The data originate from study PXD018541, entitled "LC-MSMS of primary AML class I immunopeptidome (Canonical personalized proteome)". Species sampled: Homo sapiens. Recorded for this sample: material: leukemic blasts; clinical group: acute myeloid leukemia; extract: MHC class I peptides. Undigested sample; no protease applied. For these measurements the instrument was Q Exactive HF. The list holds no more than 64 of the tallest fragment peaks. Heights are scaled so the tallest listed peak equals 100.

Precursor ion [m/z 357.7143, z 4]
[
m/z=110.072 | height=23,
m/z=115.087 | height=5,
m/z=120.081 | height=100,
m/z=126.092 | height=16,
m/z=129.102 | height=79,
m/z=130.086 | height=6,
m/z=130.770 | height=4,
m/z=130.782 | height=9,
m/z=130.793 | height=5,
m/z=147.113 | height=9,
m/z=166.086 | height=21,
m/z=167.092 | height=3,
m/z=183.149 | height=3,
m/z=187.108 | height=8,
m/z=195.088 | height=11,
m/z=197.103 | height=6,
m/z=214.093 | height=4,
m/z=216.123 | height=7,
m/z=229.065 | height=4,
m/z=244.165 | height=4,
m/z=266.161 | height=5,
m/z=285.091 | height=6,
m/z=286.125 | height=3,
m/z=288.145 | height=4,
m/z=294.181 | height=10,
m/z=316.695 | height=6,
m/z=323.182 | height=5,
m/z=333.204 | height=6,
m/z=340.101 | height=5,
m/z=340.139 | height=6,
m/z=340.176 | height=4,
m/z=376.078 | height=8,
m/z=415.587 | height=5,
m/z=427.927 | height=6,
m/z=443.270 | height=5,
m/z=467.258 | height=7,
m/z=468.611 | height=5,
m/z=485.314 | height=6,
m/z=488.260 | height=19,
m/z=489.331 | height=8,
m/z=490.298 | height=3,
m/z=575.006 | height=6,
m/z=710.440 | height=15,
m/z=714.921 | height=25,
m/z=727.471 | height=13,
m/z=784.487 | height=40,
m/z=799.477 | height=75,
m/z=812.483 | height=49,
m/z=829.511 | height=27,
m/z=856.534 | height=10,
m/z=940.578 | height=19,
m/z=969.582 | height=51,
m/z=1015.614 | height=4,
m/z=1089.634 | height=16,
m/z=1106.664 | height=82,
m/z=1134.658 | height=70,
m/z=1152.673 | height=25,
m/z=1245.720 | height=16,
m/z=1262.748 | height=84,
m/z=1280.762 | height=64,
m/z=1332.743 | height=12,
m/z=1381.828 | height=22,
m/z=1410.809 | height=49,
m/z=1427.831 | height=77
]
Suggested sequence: GRKSRGLGKGHKF [90%]
Modified residues: none; Monoisotopic mass: 1426.8269 Da; Mass error: +0.8 ppm; Backbone bonds with an ion: 5 of 12; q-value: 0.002; Protein match: Large ribosomal subunit protein eL15 (RPL15, P61313); Organism: Homo sapiens
Assigned peaks: y(1) = 166.086; y(2) = 294.181; y(3)^2+ = 216.123; y(4) = 488.260; b(8) = 812.483; b(9) = 940.578; b(10)^3+ = 333.204; b(11) = 1134.658; b(12) = 1262.748; b(2)-NH3 = 197.103; b(10)-H2O^2+ = 490.298; b(12)-NH3 = 1245.720; a(8) = 784.487; a(11) = 1106.664; p = 1427.831; int KGH = 323.182; H immonium = 110.072; F immonium = 120.081